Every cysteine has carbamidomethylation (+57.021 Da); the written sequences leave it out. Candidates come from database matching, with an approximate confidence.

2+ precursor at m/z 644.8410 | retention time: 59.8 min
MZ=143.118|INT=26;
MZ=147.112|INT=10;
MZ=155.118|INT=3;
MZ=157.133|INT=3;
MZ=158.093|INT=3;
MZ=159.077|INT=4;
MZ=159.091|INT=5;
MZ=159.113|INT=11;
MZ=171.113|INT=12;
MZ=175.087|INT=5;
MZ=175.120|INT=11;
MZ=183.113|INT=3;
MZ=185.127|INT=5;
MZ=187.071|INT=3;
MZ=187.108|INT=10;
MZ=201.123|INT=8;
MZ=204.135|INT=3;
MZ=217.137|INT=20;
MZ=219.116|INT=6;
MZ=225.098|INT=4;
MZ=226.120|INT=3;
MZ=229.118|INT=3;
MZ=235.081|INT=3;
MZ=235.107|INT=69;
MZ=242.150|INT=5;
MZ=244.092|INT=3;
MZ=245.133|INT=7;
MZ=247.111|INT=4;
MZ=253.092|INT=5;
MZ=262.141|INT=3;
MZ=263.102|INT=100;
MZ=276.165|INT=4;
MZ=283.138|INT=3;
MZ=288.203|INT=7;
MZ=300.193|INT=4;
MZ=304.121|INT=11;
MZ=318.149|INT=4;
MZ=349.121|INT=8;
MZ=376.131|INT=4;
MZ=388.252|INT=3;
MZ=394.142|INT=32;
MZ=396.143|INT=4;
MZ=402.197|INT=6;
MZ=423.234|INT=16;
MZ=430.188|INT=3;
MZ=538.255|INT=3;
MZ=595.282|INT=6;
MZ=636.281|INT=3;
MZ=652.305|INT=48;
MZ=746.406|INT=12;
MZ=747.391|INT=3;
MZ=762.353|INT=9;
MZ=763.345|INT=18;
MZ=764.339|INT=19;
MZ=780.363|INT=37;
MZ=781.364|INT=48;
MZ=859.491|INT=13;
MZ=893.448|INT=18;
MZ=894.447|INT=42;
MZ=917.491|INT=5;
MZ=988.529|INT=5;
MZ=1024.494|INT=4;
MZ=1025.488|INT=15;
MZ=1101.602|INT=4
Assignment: TGDGVITIEDLR
How sure: strong
Alternative assignments: none
Modifications: none
Explained intensity: 7%
Backbone bonds with an ion: 5 of 11
Neutral mass: 1287.667 Da
Order not shown by the fragments: T1-G2, D3-V5, T7-D10
Ions assigned: 175.12 [y1]; 288.20 [y2]; 746.41 [y6]; 859.49 [y7]; 159.08 [b2]; 158.09 [y1-NH3]
Further peaks fit a co-eluting peptide: DFMIQGGDFTR/2 at m/z 643.80, with 263.10 [b2]; 276.17 [y2]; 394.14 [b3]; 423.23 [y3]; 595.28 [y5]; 652.31 [y6]; 780.36 [y7]; 893.45 [y8]; 1024.49 [y9]

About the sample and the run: The specimen is from Bos taurus. The sample: material: anterior pituitary; time: 21 weeks of age. Peptides were produced with trypsin as the protease. Fragmentation by HCD; spectra measured on Q Exactive HF.